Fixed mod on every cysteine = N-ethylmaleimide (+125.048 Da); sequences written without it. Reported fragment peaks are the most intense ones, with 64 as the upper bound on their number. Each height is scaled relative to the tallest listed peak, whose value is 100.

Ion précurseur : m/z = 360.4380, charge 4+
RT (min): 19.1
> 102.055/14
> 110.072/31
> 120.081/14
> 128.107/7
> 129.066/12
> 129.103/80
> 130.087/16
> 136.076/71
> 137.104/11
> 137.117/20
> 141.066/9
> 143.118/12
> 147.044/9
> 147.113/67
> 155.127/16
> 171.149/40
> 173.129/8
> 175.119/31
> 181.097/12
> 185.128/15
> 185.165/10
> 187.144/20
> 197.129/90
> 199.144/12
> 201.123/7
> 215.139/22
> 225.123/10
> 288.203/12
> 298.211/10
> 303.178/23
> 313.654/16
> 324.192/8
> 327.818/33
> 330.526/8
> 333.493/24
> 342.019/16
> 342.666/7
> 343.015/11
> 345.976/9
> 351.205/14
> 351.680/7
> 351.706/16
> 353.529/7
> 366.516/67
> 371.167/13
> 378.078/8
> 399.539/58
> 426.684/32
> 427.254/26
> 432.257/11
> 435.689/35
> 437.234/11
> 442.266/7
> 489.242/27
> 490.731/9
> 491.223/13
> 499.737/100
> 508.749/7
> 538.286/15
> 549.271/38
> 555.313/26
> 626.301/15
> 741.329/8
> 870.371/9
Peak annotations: a1 (102.055) | immonium H (110.072) | internal-VV-CO (171.149) | y1 (175.119) | internal-VV (199.144) | a2 (215.139) | b2-H2O (225.123) | y2 (303.178) | y5²⁺ (313.654) | b3-H2O (324.192) | y8³⁺ (333.493) | y9³⁺ (366.516) | y6²⁺ (371.167) | y10³⁺ (399.539) | y7-H2O²⁺ (426.684) | y7²⁺ (435.689) | y11³⁺ (437.234) | y4 (489.242) | y8-H2O²⁺ (490.731) | y8-NH3²⁺ (491.223) | y8²⁺ (499.737) | y9²⁺ (549.271) | y5 (626.301) | y6 (741.329) | y7 (870.371)
Call: ELVVKEDHGEQR (high)
PTMs: none | Formula: C60H99N19O22 | Precursor mass error: +1.2 ppm | Backbone bonds with an ion: 10 of 11 | Organism: Drosophila melanogaster | Observed mass: 1437.723 Da | Order taken from the database: G9-E10

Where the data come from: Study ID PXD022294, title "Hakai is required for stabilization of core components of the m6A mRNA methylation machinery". The origin of the sample is Drosophila melanogaster. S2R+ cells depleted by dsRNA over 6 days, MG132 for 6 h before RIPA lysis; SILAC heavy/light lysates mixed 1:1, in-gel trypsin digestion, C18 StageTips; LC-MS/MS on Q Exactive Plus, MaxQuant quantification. The sample: strain: S2R+; material: cells; silac mix: Hakai knockdown (heavy) vs lacZ control knockdown (light), forward. Digestion protease: trypsin. The spectra come from Q Exactive Plus, and fragmentation was by HCD.